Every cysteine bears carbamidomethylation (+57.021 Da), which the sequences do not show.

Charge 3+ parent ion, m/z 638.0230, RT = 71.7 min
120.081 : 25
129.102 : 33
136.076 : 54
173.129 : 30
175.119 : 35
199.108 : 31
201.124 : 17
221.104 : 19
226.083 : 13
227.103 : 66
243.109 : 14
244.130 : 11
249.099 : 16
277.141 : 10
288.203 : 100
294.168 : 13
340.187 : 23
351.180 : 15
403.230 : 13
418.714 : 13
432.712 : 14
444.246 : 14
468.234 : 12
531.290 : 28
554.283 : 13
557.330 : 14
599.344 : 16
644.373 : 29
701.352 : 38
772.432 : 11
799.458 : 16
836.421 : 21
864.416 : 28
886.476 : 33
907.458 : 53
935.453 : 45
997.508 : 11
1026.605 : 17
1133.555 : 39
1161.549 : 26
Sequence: TVKDILEVQNQIQDLR (0.99)
Elemental formula: C82H142N24O28 | Theoretical neutral mass: 1911.0425 Da | Measured neutral mass: 1911.047 Da
What each peak is: 175.119 y1 | 288.203 y2 | 403.230 y3 | 531.290 y4 | 644.373 y5 | 772.432 y6 | 886.476 y7 | 201.124 b2 | 444.246 b4 | 557.330 b5 | 799.458 b7 | 997.508 y8-NH3 | 173.129 a2

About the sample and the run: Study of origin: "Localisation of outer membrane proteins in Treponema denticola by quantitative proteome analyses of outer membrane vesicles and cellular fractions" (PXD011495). Material from Treponema denticola ATCC 35405 was analysed. Proteins were proteolysed with trypsin. MS/MS on Q Exactive, fragmentation by HCD.